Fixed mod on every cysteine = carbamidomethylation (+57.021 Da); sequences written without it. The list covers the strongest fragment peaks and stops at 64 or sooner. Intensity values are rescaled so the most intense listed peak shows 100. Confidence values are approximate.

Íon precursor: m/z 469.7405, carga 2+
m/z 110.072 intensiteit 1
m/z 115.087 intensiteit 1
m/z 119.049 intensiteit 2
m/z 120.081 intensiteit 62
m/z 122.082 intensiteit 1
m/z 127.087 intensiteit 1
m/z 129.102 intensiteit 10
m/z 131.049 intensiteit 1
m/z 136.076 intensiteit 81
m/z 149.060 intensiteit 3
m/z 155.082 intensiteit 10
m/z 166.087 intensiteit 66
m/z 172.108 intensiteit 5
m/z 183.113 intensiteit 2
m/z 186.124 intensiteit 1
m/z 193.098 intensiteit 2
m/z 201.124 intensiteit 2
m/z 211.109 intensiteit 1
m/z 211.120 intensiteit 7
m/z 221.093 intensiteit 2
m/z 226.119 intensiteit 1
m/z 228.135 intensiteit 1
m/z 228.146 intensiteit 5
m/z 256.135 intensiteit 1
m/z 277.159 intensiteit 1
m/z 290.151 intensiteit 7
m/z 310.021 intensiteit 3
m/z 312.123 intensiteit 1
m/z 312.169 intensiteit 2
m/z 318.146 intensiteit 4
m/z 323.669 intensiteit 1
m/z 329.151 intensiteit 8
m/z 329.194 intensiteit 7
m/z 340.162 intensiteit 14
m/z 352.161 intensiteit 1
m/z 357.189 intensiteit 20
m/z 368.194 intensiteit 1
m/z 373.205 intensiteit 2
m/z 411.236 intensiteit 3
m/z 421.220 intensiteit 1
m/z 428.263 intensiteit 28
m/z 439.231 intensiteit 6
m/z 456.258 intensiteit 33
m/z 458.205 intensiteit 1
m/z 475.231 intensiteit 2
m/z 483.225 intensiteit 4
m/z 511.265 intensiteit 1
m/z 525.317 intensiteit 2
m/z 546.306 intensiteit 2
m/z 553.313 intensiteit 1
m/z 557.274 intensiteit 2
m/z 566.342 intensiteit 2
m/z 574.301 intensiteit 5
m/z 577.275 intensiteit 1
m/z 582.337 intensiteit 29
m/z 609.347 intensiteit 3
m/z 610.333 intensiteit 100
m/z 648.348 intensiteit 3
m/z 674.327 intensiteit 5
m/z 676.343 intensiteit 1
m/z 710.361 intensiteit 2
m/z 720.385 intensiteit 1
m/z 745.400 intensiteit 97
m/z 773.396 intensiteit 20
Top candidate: AREVPGYF
Confidence: high, 99%
PTMs: none
Explained intensity: 88%
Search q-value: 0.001
Taxon: Caenorhabditis elegans
Residues whose order the peaks leave open: A1-R2
Peak identities: 610.33 is b6+, 745.40 is a7+, 136.08 is imm. Y, 166.09 is y1+, 120.08 is imm. F, 456.26 is b4+, 582.34 is a6+, 428.26 is a4+, 357.19 is b3+, 773.40 is b7+, 340.16 is b3-NH3+, 155.08 is int(PG), 329.15 is y2+, 329.19 is a3+, 211.12 is b2-NH3+, 439.23 is b4-NH3+, 228.15 is b2+, 318.15 is int(PGY), 483.23 is y4+, 193.10 is int(GY-CO), 525.32 is a5+, 221.09 is int(GY), 553.31 is b5+, 127.09 is int(PG-CO), 277.16 is b5++

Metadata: Source species: Caenorhabditis elegans. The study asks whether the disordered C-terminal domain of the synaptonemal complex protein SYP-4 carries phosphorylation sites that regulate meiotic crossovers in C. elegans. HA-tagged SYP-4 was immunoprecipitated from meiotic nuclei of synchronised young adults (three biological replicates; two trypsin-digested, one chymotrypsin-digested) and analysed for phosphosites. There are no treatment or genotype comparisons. Sample conditions: strain: syp-4::ha(ie29); gfp::cosa-1(meIs8); genotype: HA-tagged SYP-4, GFP-tagged COSA-1; material: meiotic nuclei from germline; time: young adult (48 hours after L1); medium: peptone-enriched nematode growth medium with E. coli OP50; treatment: bait: anti-HA antibody (SYP-4::HA); extract: anti-HA immunoprecipitation, in-gel digestion. Enzyme: chymotrypsin.